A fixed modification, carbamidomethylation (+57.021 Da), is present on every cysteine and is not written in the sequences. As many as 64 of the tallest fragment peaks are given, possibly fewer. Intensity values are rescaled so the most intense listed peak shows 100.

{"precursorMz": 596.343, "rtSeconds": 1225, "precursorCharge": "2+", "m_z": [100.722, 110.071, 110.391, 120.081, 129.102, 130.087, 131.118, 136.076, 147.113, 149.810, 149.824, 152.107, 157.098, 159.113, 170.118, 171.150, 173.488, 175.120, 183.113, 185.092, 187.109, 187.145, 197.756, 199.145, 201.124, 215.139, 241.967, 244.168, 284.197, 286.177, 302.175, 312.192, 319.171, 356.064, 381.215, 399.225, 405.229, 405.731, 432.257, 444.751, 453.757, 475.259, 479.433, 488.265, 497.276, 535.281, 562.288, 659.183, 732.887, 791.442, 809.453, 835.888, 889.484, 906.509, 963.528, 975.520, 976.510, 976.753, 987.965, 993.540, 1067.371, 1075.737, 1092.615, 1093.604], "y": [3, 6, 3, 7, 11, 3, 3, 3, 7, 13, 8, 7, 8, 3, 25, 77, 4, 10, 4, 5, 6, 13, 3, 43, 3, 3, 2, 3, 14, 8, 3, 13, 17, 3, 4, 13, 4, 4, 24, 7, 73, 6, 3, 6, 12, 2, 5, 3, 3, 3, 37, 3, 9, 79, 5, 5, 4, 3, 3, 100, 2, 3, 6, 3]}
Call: VVSPK[hydroxyisobutyryl]YLGSR - good, 90%
Modifications: hydroxyisobutyrylation on K5
Formula: C54H90N14O16
Intensity explained: 78%
From protein: ADP-ribosylation factor-binding protein GGA1 (Gga1, Q8R0H9)
Species: Mus musculus
Neutral mass: 1190.671 Da
Residues whose order the peaks leave open: K5-Y6, G8-S9
Labelled peaks: 136.08: immonium Y, 157.10: int. SP-28, 159.11: int. VS-28, 171.15: a2, 175.12: y1, 185.09: int. SP, 187.11: int. VS, 199.15: b2, 284.20: int. PK[hydroxyisobutyryl]-28, 286.18: b3, 312.19: int. PK[hydroxyisobutyryl], 319.17: y3, 381.22: int. SPK[hydroxyisobutyryl]-18, 399.23: int. SPK[hydroxyisobutyryl], 405.23: y6(2+), 432.26: y4, 444.75: y7-18(2+), 453.76: y7(2+), 475.26: int. PK[hydroxyisobutyryl]Y, 488.27: y8-18(2+), 497.28: y8(2+), 562.29: int. SPK[hydroxyisobutyryl]Y, 791.44: y6-18, 809.45: y6, 889.48: y7-17, 906.51: y7, 975.52: y8-18, 976.51: y8-17, 993.54: y8, 1092.62: y9

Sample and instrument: Sample origin: Mus musculus. The study examines how lactate accumulating during the ischemia stage of ischemic stroke affects brain injury through protein lysine lactylation. Label-free proteome and lactylproteome profiling compared mouse ischemic cortex from sham mice, mice after 6 h ischemia, and mice after 1.5 h ischemia plus 24 h reperfusion, with three replicates per group. Enzyme used for proteolysis: trypsin. Measured on Q Exactive Plus (HCD).